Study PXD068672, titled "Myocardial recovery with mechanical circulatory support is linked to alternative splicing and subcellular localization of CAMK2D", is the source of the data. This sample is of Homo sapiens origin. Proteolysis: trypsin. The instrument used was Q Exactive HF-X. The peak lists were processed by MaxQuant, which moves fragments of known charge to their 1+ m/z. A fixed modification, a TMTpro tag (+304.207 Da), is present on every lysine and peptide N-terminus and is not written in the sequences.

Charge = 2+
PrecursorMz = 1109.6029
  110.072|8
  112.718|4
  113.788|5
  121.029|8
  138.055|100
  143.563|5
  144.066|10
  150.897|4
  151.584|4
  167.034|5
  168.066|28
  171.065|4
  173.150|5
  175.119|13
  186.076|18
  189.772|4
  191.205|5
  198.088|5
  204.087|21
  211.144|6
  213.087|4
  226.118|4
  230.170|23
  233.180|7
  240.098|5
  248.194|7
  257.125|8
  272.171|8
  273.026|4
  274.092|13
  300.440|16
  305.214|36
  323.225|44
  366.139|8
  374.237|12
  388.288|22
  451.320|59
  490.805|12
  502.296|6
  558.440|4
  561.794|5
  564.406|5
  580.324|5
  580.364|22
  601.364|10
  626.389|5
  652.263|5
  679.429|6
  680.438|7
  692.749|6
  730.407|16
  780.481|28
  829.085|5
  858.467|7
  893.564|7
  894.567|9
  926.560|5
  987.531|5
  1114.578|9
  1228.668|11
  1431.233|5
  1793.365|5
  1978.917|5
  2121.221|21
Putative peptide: S(ph)QVEQQQLITVEK (confidence 0.99)
Modified residues: phosphorylation on S1
Bonds covered: 5 of 12
From protein: ATPase family AAA domain-containing protein 2 (ATAD2, Q6PL18)
Organism: Homo sapiens
Precursor neutral mass: 2217.191 Da
Annotated peaks: 451.32: y1; 580.36: y2; 679.43: y3; 780.48: y4; 893.56: y5; 502.30: b2-H3PO4; 601.36: b3-H3PO4; 730.41: b4-H3PO4; 858.47: b5-H3PO4; 1114.58: b7-H3PO4; 305.21: intact tag